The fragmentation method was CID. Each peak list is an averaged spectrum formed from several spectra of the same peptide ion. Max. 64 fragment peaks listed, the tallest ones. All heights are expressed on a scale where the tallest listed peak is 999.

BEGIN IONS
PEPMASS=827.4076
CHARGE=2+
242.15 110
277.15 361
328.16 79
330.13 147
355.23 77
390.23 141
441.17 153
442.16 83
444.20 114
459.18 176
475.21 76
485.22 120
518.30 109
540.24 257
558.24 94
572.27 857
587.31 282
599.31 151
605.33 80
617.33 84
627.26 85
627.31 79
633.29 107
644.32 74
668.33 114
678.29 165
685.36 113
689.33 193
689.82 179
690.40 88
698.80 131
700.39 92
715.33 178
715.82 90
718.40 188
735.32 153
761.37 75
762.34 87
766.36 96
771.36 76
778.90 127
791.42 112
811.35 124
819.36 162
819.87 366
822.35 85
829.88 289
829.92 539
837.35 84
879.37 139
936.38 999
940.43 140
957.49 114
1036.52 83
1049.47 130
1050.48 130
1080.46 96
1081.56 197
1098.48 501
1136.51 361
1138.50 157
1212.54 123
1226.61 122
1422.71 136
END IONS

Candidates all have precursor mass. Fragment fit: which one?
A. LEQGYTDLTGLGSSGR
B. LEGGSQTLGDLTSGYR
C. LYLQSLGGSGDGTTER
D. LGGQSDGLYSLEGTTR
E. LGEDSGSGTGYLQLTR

C, peptide LYLQSLGGSGDGTTER. b and y ion matches: 2 for A, 2 for B, 13 for C, 1 for D and 0 for E.

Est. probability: 99%
Interpreted peaks: b2 at 277.15, b3 at 390.23, b4 at 518.30, b5-H2O at 587.31, b5 at 605.33, y6 at 678.29, y14 2+ at 689.33, a6 at 690.40, b6-H2O at 700.39, b6 at 718.40, y7 at 735.32, y15-NH3 2+ at 762.34, y8 at 822.35, y9 at 879.37, y10 at 936.38, y11 at 1049.47, y11 isotope at 1050.48, y12 at 1136.51